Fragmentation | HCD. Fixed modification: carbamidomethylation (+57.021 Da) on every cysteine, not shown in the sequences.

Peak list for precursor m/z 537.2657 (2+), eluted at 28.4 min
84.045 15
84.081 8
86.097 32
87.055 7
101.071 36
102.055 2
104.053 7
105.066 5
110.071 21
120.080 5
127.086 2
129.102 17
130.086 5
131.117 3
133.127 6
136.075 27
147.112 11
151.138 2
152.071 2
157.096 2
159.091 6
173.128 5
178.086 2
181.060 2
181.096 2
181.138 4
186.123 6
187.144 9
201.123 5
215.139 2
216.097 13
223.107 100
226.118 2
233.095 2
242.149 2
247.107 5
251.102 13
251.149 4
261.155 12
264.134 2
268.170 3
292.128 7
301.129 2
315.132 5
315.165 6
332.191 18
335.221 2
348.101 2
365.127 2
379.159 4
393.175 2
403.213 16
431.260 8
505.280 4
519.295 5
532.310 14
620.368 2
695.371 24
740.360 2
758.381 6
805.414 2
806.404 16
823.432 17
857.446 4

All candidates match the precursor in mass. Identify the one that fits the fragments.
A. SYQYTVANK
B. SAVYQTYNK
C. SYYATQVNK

Candidate A. Ion types: b and y; matched: 9 for A, 2 for B and 4 for C.

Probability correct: 0.99
Annotated peaks: {"imm. Q-NH3": 84.045, "imm. K-NH3": 84.081, "imm. N": 87.055, "imm. Q": 101.071, "y1-H2O": 129.102, "y1-NH3": 130.086, "imm. Y": 136.075, "y1": 147.112, "int(TV-CO)": 173.128, "int(TV)": 201.123, "a2": 223.107, "b2-H2O": 233.095, "b2": 251.102, "y2": 261.155, "int(YQ-CO)": 264.134, "int(YQ)": 292.128, "y3-NH3": 315.165, "y3": 332.191, "b3": 379.159, "int(QYT)": 393.175, "y7-H2O(2+)": 403.213, "y4": 431.260, "y5": 532.310, "y6": 695.371, "y7-H2O": 805.414, "y7-NH3": 806.404, "y7": 823.432}